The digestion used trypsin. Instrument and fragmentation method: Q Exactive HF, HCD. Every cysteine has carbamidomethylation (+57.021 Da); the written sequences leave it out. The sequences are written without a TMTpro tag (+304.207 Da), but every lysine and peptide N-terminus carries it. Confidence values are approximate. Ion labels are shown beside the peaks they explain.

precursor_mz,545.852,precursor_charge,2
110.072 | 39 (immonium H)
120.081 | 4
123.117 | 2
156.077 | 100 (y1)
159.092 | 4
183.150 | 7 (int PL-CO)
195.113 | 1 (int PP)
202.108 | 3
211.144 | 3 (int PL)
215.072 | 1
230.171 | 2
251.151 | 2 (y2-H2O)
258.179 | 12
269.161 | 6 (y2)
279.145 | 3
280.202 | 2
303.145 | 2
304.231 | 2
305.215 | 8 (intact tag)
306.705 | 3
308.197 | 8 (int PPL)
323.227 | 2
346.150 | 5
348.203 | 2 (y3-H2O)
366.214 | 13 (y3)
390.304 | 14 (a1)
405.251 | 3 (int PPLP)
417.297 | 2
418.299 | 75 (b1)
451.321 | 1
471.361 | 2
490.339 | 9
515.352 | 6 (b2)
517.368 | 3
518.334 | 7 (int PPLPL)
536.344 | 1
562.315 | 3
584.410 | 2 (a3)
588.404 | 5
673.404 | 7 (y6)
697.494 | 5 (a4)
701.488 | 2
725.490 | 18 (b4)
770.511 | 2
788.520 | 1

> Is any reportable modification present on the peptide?
No modification to report.

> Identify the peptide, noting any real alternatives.
LPPLPLH
Assignment confidence: 0.95
Could also be: n/a